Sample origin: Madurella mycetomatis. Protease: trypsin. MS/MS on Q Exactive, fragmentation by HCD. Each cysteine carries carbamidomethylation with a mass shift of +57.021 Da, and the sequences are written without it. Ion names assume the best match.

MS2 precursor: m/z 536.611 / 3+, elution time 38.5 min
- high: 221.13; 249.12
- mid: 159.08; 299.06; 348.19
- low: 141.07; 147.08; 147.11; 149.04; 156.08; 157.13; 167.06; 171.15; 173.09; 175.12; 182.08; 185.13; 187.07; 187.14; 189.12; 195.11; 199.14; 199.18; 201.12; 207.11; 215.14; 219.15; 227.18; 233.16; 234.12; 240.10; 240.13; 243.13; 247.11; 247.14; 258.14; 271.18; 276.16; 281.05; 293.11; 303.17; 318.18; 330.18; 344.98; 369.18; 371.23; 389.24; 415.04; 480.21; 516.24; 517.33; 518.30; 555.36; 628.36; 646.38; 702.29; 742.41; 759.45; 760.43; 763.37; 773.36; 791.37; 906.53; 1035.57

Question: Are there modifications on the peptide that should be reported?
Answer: Nope.

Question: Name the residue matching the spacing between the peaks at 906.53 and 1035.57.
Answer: Gap 129.04: glutamate (E), residue mass 129.04.

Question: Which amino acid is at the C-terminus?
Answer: The residue is lysine (K).

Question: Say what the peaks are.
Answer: 147.11 (y1), 276.16 (y2), 389.24 (y3), 517.33 (y4), 646.38 (y5), 759.45 (y6), 906.53 (y7), 1035.57 (y8), 187.07 (b2), 702.29 (b6), 258.14 (y2-H2O), 371.23 (y3-H2O), 628.36 (y5-H2O), 159.08 (a2)

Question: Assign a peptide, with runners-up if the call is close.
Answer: DAEEKEFLEKLEK (0.99)

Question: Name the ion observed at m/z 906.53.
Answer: The signal at m/z 906.53 is annotated y7: the last 7 residues (FLEKLEK), charge 1+.

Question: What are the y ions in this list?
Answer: y1, y2, y3, y4, y5, y6, y7 and y8.

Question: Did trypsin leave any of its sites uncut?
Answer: No cut occurred after K5 and K10, so the count is 2.

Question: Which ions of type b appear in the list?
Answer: b2 and b6.